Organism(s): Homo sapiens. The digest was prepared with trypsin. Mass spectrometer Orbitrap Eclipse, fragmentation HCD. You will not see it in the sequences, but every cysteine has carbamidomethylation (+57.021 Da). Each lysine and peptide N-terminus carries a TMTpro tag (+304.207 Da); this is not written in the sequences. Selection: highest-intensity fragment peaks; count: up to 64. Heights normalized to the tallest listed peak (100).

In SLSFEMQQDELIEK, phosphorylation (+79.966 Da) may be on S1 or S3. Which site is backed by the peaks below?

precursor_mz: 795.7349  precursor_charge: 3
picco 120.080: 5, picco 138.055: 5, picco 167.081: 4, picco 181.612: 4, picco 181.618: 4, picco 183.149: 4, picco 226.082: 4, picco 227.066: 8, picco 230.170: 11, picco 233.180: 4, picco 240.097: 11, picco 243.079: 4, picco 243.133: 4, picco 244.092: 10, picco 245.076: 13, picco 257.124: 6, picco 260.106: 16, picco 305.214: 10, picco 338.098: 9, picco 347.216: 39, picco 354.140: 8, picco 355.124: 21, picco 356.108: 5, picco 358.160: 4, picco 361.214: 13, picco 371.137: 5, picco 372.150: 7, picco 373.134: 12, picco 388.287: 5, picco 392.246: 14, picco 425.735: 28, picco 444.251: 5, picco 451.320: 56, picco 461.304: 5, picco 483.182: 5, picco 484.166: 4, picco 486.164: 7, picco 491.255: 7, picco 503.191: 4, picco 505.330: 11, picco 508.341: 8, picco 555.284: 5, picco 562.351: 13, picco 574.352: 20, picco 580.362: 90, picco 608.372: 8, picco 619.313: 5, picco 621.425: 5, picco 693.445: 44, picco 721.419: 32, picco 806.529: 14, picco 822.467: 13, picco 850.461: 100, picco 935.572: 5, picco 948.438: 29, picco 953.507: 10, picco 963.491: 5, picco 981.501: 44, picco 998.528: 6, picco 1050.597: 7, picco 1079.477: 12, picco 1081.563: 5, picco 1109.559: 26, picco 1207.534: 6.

It is on S3, making the peptide SLS(ph)FEMQQDELIEK. Evidence: b1 at 392.246 and b2 at 505.330. Fits S3. Does not fit S1.

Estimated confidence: 99%
Fragment assignments:
ion	m/z
b5-H3PO4	850.461
y2	580.362
y1	451.320
y3	693.445
b6-H3PO4	981.501
b4-H3PO4	721.419
b5	948.438
b7-H3PO4	1109.559
internal-QDE-H2O	355.124
b3-H3PO4	574.352
internal-MQ	260.106
b1	392.246
y4	806.529
internal-DE	245.076
y2-H2O	562.351
b6	1079.477
internal-QDE	373.134
b2	505.330
internal-QD	244.092
tag ion	305.214
internal-DE-H2O	227.066
y6	1050.597
internal-QQD	372.150
b7	1207.534
internal-QQ	257.124
imm(F)	120.080
y5	935.572
internal-DEL	358.160
internal-MQQD	503.191
internal-EL	243.133